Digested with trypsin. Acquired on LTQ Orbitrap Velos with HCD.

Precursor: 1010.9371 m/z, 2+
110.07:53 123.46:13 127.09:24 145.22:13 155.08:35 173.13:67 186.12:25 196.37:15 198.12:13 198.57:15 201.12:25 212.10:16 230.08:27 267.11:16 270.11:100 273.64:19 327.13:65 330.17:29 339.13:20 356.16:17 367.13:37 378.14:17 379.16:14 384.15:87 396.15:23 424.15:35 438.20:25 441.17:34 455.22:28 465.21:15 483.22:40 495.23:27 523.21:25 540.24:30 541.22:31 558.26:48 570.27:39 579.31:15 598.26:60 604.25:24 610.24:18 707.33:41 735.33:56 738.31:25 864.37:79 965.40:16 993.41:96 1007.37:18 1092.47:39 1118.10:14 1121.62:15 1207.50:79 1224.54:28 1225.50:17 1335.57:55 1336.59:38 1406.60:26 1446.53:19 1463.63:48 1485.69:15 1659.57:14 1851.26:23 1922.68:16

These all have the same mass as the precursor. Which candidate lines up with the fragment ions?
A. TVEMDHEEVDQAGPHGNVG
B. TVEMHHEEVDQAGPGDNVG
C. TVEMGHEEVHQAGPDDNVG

Best fit: B

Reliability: secure, 99%
Assignments: imm. H (110.07); int(GP-CO) (127.09); int(GP) (155.08); a2+ (173.13); b2+ (201.12); int(GPG) (212.10); int(DN) (230.08); int(HE) (267.11); int(PGD) (270.11); int(GPGD) (327.13); b3+ (330.17); int(HEE-H2O) (378.14); int(PGDN) (384.15); int(HEE) (396.15); int(PGDNV) (483.22); y6-H2O+ (540.24); y6-NH3+ (541.22); y6+ (558.26); a5+ (570.27); b5+ (598.26); b10++ (604.25); a6+ (707.33); b6+ (735.33); b7+ (864.37); b8+ (993.41); b9+ (1092.47); b10+ (1207.50); b11+ (1335.57); b12+ (1406.60); b13+ (1463.63)